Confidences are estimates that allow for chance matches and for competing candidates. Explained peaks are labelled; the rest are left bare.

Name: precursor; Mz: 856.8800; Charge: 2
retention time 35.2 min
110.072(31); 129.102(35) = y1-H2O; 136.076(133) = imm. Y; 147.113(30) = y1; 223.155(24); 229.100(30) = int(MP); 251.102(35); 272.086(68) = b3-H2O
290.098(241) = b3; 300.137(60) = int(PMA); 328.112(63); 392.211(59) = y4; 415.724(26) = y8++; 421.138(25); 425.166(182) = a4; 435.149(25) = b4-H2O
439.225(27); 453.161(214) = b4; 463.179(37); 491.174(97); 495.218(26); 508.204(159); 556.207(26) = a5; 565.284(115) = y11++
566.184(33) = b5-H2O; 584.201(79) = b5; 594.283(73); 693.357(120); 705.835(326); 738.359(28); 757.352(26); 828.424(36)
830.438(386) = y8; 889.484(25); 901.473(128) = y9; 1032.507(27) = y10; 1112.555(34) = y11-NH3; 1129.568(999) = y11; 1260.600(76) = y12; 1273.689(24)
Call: SSDYMPMAPQNVSASK (prob. 0.99)
Modifications: none; Formula: C71H113N19O26S2; Precursor error: -5.3 ppm; From protein: Insulin receptor substrate 4 (IRS4, O14654); Location: 714-729; Residues the ladder does not order: S1-D3, P9-V12, S13-S15

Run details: Sample source (organism): Homo sapiens. Fragmentation | HCD.